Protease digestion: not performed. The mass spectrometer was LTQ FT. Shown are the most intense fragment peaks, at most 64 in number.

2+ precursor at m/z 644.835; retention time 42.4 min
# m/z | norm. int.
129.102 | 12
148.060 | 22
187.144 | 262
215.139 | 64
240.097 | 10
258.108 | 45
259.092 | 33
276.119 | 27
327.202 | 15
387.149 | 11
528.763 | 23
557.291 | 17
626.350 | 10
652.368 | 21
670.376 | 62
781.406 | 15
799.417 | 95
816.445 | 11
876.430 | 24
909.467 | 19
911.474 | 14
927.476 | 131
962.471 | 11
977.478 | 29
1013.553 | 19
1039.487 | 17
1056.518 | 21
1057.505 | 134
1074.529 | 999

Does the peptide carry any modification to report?
None to report.

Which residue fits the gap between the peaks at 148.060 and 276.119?
The peaks are 128.059 apart, matching glutamine (Q) with residue mass 128.059.

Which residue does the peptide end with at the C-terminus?
It is glutamate (E).

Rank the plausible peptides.
1. TLPTKETIEQE 0.99

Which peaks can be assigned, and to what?
  148.060 y1
  187.144 a2
  215.139 b2
  258.108 y2-H2O
  259.092 y2-NH3
  276.119 y2
  327.202 PTK internal
  387.149 y3-H2O
  528.763 y9-H2O++
  557.291 PTKET internal
  652.368 b6-H2O
  670.376 b6
  876.430 y7
  977.478 y8
  1013.553 b9
  1056.518 y9-H2O
  1057.505 y9-NH3
  1074.529 y9

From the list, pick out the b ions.
b2, b6 and b9.

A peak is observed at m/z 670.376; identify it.
The m/z 670.376 peak is b6, meaning the first 6 residues (TLPTKE), charge 1+.